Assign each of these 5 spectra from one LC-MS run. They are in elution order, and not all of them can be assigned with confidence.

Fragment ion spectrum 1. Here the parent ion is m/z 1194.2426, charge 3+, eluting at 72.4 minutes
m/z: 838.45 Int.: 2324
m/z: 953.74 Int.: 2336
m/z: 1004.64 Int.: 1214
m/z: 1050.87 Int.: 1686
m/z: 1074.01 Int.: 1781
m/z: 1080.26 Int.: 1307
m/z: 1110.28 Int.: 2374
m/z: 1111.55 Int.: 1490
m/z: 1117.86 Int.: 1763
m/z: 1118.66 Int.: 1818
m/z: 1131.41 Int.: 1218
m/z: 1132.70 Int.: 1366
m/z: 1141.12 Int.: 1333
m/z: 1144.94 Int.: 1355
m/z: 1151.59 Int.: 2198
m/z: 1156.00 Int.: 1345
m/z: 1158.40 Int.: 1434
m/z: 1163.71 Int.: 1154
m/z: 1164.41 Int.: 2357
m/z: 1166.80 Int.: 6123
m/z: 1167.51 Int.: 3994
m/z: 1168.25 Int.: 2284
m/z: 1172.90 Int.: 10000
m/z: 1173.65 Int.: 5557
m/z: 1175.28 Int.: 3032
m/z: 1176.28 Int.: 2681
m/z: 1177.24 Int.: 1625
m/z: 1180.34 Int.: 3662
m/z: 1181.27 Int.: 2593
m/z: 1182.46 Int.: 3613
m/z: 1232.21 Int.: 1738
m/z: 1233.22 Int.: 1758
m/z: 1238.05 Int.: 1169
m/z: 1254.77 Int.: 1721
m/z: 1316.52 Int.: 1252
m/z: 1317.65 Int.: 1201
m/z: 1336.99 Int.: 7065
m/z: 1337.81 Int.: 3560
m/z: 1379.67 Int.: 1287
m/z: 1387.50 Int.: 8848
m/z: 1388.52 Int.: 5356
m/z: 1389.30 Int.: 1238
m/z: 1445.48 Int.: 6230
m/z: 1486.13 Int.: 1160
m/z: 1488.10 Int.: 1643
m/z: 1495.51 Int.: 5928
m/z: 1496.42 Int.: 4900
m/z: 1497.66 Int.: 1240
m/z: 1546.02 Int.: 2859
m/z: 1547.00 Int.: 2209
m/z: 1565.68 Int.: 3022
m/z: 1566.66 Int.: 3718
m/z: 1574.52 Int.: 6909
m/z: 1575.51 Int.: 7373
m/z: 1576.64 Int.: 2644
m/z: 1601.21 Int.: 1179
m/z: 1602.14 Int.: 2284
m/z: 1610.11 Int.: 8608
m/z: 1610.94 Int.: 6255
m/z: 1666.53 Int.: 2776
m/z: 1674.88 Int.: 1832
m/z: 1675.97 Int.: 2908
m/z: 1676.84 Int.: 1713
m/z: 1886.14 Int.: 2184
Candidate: M(ox)TIAGTTDTPTDVTHHPIPSEEDINFILN(deam)EVR
Est. probability: 0.50
Alternatives: M(ox)TIAGTTDTPTDVTHHPIPSEEDIN(deam)FILNEVR, probability 0.30; other, probability 0.20
Labelled peaks for the first candidate: y14++ at 838.45, b18++ at 953.74, y29+++ at 1074.01, b21++ at 1110.28, y9 at 1118.66, y19++ at 1131.41, y20++ at 1180.34, b23++ at 1232.21, y21++ at 1238.05, y24++ at 1387.50, y25++ at 1445.48, y26++ at 1495.51, y28++ at 1574.52, y29++ at 1610.11, y14 at 1675.97, y14 iso1 at 1676.84, y16 at 1886.14

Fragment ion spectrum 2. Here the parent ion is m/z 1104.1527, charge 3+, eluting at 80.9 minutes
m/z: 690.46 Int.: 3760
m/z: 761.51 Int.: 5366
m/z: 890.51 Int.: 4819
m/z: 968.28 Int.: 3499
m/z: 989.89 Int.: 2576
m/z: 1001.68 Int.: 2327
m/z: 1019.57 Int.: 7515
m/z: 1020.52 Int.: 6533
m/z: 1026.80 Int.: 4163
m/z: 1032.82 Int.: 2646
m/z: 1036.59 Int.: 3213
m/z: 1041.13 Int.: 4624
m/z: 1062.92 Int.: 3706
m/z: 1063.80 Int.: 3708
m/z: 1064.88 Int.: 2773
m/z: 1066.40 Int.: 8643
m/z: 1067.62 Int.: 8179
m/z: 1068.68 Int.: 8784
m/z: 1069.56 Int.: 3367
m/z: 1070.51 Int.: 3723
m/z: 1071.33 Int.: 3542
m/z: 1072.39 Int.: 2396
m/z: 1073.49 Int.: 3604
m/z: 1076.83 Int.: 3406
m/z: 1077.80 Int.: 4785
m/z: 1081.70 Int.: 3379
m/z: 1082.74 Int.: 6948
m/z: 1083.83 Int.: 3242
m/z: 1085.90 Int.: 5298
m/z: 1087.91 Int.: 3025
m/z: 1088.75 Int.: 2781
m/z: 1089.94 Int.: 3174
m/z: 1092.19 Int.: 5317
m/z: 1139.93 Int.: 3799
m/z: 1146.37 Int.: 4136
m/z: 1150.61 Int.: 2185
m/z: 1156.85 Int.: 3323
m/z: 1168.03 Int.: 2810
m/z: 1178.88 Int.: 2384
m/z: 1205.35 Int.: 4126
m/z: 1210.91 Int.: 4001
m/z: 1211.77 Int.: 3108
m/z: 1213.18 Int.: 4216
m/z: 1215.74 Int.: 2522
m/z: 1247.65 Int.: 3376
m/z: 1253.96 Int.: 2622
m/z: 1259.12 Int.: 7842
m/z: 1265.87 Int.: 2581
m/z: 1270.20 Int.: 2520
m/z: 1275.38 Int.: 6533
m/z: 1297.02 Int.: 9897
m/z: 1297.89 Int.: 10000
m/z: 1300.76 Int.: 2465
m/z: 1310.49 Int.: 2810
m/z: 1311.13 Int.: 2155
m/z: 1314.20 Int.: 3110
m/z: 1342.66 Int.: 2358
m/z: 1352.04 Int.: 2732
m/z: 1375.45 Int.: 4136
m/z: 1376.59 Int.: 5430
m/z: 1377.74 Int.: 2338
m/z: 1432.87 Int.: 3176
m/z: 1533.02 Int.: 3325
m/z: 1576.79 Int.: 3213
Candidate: LEHEVFDAGEMFGIMQ(deam)VEEVEEAEDEAAR
Est. probability: 0.65
Alternatives: other, probability 0.35
Labelled peaks: y6 at 690.46, y7 at 761.51, y8 at 890.51, b17++ at 968.28, y9 at 1019.57, b18++ at 1032.82, y11 at 1247.65, b23++ at 1311.13, y24++ at 1352.04, y12 at 1376.59

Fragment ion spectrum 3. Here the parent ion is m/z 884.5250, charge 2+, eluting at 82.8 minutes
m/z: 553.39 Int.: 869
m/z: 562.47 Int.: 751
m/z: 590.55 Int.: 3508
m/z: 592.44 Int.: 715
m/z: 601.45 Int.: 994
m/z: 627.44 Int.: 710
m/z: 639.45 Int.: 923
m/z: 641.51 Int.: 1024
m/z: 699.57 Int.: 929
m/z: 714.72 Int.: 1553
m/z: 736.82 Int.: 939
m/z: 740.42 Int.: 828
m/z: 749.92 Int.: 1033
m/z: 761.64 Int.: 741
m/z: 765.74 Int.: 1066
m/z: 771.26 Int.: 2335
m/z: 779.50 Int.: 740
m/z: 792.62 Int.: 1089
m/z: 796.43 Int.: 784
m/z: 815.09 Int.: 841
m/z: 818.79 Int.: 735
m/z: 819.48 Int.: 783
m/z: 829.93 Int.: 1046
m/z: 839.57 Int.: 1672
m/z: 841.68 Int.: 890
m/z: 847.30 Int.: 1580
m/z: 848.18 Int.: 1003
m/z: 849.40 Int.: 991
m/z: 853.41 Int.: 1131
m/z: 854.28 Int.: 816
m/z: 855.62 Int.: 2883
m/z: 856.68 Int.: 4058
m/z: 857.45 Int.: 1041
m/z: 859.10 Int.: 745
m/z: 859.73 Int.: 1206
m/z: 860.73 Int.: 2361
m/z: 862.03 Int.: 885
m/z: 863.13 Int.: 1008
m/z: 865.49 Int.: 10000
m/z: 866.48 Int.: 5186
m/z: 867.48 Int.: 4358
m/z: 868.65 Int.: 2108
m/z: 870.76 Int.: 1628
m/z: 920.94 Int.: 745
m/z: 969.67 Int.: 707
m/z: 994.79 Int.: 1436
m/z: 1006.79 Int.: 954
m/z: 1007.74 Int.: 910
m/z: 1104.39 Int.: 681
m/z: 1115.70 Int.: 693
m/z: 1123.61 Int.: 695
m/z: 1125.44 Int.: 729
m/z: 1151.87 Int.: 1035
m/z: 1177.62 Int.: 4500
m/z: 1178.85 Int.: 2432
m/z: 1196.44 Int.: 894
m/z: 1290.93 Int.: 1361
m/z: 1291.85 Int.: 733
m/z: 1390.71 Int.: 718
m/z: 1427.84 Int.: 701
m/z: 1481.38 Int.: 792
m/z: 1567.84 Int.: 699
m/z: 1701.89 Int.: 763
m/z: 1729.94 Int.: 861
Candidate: LLLHIGIIDILQSYR as its M+1 isotope
Est. probability: 0.99
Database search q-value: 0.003; Order not fixed by the main ion series: G6-D9, Q12-R15
Labelled peaks: y4 at 553.39, a5 at 562.47, b5 at 590.55, y12++ at 714.72, y6-H2O at 761.64, y13++ at 771.26, y6 at 779.50, y14-H2O++ at 818.79, b8-H2O at 855.62, y10 at 1177.62, y11 at 1290.93, y11 iso1 at 1291.85, y12 at 1427.84

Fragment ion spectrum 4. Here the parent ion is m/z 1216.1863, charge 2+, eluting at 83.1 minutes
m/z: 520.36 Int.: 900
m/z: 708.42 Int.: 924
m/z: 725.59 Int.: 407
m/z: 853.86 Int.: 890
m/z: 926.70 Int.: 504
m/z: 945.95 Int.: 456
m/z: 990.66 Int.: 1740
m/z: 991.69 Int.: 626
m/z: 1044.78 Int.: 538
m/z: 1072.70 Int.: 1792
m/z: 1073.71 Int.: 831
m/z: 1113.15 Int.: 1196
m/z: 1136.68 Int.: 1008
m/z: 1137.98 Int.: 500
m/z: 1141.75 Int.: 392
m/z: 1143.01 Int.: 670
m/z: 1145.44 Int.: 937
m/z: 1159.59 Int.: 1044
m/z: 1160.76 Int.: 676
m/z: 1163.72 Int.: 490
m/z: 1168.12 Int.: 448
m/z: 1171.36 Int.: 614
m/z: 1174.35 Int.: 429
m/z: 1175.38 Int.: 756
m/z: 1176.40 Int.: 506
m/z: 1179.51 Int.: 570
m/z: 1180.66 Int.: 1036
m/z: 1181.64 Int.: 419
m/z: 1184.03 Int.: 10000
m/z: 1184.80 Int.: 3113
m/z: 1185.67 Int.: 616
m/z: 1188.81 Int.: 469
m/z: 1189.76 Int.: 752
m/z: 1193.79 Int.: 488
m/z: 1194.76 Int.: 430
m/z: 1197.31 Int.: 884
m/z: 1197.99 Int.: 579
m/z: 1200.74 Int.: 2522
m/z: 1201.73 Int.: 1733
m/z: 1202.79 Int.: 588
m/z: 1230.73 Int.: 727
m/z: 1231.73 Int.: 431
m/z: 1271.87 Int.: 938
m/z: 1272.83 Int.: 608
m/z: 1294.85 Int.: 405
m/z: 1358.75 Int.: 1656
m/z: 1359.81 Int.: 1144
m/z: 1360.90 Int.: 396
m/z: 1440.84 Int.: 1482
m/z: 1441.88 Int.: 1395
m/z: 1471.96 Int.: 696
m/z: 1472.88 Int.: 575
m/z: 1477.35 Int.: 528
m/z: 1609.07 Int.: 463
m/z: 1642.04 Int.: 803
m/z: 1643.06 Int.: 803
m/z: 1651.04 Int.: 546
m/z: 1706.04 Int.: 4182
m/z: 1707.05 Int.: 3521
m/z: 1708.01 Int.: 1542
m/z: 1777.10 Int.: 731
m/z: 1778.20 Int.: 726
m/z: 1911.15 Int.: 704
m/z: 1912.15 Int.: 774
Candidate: ANLLEIAPHLSAPLPIM(ox)LPLYK as its M+1 isotope
Est. probability: 0.40
Alternatives: AN(deam)LLEIAPHLSAPLPIM(ox)LPLYK, probability 0.20; other, probability 0.40
Labelled peaks for the first candidate: y4 at 520.36, b7-NH3 at 708.42, b7 at 725.59, y15++ at 853.86, y8 at 990.66, y8 iso1 at 991.69, a10 at 1044.78, b10 at 1072.70, b10 iso1 at 1073.71, b11-H2O at 1141.75, b11 at 1159.59, b11 iso1 at 1160.76, y21-H2O++ at 1171.36, y21++ at 1180.66, y10 at 1200.74, y10 iso1 at 1201.73, b12 at 1230.73, b12 iso1 at 1231.73, y11 at 1271.87, y11 iso1 at 1272.83, y12 at 1358.75, y12 iso1 at 1359.81, b14 at 1440.84, b14 iso1 at 1441.88, y13 at 1471.96, y13 iso1 at 1472.88, y14 at 1609.07, b16 at 1651.04, y15 at 1706.04, y15 iso1 at 1707.05, y16 at 1777.10, y16 iso1 at 1778.20, b18 at 1911.15, b18 iso1 at 1912.15

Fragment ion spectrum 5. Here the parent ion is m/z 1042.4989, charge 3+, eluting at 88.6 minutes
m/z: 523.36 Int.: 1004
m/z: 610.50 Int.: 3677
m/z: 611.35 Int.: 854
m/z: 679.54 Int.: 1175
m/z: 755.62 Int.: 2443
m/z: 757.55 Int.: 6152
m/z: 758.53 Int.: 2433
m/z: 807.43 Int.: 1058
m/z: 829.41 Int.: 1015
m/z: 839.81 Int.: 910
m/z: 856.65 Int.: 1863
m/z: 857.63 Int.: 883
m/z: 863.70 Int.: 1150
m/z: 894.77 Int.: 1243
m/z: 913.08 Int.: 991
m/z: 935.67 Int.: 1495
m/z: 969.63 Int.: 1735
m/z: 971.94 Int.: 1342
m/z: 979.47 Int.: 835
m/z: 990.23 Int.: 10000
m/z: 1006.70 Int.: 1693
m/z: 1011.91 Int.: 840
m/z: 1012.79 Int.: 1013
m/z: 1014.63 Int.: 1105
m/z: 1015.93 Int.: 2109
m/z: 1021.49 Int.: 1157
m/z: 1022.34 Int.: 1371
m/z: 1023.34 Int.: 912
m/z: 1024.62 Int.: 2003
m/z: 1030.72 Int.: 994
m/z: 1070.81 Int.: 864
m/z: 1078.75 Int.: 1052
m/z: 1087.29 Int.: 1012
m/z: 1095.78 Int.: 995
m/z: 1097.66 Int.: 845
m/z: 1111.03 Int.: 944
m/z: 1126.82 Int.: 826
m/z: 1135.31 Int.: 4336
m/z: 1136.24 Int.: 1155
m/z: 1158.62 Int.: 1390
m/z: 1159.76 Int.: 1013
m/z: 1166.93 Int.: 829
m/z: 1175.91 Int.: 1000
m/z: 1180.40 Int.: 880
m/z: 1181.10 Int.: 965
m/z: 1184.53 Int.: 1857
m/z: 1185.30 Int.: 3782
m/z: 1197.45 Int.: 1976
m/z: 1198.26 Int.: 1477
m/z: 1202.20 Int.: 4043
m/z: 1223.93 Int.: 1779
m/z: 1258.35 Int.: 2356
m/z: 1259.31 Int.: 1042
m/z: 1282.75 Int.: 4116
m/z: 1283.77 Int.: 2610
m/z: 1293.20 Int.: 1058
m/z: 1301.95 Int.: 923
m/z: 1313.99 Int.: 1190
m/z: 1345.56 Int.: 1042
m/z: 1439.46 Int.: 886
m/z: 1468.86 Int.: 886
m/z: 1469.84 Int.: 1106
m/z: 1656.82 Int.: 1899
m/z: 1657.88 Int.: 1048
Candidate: M(ox)AAEFIQQFN(deam)NQAFSVGQQLVFSFNDK
Est. probability: 0.65
Alternatives: M(ox)AAEFIQQFNN(deam)QAFSVGQQLVFSFNDK, probability 0.10; M(ox)AAEFIQQFNNQAFSVGQQLVFSFNDK as its M+1 isotope, probability 0.10; M(ox)AAEFIQQFNNQ(deam)AFSVGQQLVFSFNDK, probability 0.05
Labelled peaks for the first candidate: y4 at 523.36, y5 at 610.50, y5 iso1 at 611.35, b6 at 679.54, y6 at 757.55, y6 iso1 at 758.53, b7 at 807.43, b14++ at 829.41, y7 at 856.65, y7 iso1 at 857.63, b8 at 935.67, y8 at 969.63, y9 at 1097.66, b20-H2O++ at 1126.82, b20++ at 1135.31, b21++ at 1185.30, y11 at 1282.75, y11 iso1 at 1283.77, y13 at 1468.86

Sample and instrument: Origin (species): Mus musculus. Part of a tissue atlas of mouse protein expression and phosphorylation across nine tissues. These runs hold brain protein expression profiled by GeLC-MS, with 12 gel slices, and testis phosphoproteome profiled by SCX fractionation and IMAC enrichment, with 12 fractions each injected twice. The sample: run type: fraction series; material: brain; extract: whole proteome, in-gel tryptic digest; fraction: 6. Enzymatic digestion was performed using trypsin. Setup: LTQ Orbitrap, CID. MS2 resolution: low (0.5 m/z tolerance).